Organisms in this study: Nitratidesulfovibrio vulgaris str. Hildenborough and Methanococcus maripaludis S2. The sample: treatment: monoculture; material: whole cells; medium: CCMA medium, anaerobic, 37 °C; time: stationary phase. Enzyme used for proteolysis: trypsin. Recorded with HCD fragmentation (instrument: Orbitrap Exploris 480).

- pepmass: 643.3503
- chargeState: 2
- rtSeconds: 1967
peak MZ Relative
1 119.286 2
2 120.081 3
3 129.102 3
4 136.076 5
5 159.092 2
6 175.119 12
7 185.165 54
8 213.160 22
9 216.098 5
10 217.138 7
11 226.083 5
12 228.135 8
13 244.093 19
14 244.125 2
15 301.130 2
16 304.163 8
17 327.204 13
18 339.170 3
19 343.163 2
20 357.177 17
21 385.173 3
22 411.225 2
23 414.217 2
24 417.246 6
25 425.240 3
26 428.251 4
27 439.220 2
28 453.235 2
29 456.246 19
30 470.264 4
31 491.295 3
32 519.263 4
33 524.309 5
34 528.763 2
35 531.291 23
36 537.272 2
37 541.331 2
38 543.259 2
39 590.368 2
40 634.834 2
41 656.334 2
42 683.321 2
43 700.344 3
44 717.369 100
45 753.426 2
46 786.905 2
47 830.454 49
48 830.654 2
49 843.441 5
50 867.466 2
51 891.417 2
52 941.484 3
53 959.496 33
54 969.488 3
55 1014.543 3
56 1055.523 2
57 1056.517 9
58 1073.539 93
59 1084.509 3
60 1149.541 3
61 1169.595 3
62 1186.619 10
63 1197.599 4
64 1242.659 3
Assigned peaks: immonium W at 159.092, y(1) at 175.119, a(2) at 185.165, b(2) at 213.160, int(NE-CO) at 216.098, int(NE-H2O) at 226.083, int(LN) at 228.135, int(NE) at 244.093, int(WN) at 301.130, y(2) at 304.163, b(3) at 327.204, int(LNE-H2O) at 339.170, int(LNE) at 357.177, int(IWN) at 414.217, y(3) at 417.246, a(4) at 428.251, b(4)-NH3 at 439.220, b(4) at 456.246, int(LNEI) at 470.264, y(8)-NH3²⁺ at 528.763, y(4) at 531.291, y(8)²⁺ at 537.272, int(NEIW) at 543.259, precursor-NH3²⁺ at 634.834, y(5)-NH3 at 700.344, y(5) at 717.369, y(6) at 830.454, y(7)-H2O at 941.484, y(7) at 959.496, y(8)-H2O at 1055.523, y(8)-NH3 at 1056.517, y(8) at 1073.539, y(9)-NH3 at 1169.595, y(9) at 1186.619
Best match: VLNEIWNIER (confidence 99%)
Modified residues: none | Theoretical neutral mass: 1284.6826 Da | Precursor error: +2.7 ppm | Share of listed intensity explained: 86% | Bonds covered: 9 of 9 | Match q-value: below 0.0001 | Protein's organism: Methanococcus maripaludis | Precursor neutral mass: 1284.686 Da
Probably mixed in: MILSDKDIFNYVTSKR, charge 3, m/z 644.01; its peaks: y(4) at 491.295, y(6) at 753.426, y(7) at 867.466, y(8) at 1014.543